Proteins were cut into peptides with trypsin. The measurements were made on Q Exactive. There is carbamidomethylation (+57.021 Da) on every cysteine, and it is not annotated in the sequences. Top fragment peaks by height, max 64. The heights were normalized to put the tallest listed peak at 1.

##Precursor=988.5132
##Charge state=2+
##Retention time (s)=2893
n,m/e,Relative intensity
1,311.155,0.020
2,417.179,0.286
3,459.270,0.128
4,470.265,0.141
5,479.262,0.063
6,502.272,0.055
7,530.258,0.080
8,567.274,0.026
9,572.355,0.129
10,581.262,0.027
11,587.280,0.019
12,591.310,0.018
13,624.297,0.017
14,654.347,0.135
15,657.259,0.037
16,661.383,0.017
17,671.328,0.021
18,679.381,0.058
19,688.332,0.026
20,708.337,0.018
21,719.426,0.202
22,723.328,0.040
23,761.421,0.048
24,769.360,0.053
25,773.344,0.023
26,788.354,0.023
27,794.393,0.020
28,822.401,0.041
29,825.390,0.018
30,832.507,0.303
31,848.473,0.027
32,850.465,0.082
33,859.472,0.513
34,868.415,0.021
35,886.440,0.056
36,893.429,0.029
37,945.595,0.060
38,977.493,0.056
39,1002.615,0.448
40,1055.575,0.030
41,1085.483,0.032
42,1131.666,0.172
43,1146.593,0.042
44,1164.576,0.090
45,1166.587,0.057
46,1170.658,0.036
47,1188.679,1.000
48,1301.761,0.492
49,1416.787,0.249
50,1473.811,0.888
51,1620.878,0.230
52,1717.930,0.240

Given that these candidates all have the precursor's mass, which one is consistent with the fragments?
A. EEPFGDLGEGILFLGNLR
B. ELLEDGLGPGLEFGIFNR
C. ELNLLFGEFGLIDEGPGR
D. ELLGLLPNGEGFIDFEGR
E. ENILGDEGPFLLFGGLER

Candidate A: EEPFGDLGEGILFLGNLR.

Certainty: 0.99
Peak annotations: {"int PFGD": 417.179, "y4": 459.270, "y5": 572.355, "b6-18": 657.259, "y6": 719.426, "b7": 788.354, "y7": 832.507, "y16-18^2+": 850.465, "y16^2+": 859.472, "y8": 945.595, "y9": 1002.615, "y10": 1131.666, "y11-18": 1170.658, "y11": 1188.679, "y12": 1301.761, "y13": 1416.787, "y14": 1473.811, "y15": 1620.878, "y16": 1717.930}